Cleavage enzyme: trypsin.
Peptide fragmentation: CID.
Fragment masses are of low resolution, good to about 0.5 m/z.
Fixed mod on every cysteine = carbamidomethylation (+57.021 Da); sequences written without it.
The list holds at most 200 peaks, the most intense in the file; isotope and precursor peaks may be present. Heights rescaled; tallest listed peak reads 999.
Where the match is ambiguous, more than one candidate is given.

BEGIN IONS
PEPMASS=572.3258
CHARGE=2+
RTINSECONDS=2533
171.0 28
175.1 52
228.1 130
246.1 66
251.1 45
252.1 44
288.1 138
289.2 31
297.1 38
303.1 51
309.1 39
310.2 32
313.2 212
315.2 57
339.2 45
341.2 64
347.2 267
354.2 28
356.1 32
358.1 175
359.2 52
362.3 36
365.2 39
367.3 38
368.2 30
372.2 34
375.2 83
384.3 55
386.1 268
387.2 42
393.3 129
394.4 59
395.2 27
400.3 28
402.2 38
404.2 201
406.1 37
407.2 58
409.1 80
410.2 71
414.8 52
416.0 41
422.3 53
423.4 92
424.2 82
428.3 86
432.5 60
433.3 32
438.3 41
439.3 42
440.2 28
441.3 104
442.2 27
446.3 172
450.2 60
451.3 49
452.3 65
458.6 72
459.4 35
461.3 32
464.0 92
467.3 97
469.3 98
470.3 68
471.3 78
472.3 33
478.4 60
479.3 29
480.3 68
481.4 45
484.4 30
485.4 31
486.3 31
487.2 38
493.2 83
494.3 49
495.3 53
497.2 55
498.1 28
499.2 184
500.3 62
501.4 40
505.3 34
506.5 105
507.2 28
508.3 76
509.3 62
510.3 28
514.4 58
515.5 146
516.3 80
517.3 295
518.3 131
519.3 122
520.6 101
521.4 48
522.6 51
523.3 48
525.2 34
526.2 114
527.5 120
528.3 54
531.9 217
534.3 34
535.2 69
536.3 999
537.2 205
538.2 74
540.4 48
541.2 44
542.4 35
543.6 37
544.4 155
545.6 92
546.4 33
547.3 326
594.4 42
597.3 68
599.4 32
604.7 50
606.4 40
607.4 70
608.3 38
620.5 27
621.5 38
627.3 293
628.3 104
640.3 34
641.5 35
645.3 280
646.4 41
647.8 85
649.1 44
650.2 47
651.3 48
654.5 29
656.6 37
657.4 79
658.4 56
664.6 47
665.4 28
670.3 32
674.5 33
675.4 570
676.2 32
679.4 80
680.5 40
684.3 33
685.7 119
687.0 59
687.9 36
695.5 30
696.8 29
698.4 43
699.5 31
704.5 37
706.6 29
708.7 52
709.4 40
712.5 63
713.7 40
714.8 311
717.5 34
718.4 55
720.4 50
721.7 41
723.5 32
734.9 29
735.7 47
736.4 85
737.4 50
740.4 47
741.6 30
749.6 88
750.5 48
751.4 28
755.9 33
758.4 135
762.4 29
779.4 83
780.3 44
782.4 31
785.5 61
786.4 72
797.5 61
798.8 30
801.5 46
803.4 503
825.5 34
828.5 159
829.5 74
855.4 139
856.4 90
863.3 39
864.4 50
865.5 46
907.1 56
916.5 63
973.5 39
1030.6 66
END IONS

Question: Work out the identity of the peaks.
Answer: 675.4: y6; 803.4: y7; 547.3: y5; 347.2: y3; 313.2: a4; 446.3: y4; 228.1: b3; 441.3: a5; 469.3: b5; 428.3: y4-18; 779.4: b8-18; 657.4: y6-18; 597.3: b6; 452.3: b5-17; 341.2: b4; 916.5: y8; 797.5: b8; 175.1: y1; 698.4: b7; 973.5: y9

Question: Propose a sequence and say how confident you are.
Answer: LGGLQQTVTAR
Probability: 99%
Not ruled out: nothing close

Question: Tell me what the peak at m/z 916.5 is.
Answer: The peak at m/z 916.5 comes from y8, that is, the last 8 residues (LQQTVTAR), charge 1+.

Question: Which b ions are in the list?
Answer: b3, b4, b5, b6, b7 and b8.

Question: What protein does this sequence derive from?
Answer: Receptor-type tyrosine-protein phosphatase S (Ptprs, B0V2N1, Mus musculus), residues 1081 to 1091; it is shared, with other genes numbering 4.

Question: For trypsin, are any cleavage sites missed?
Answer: None.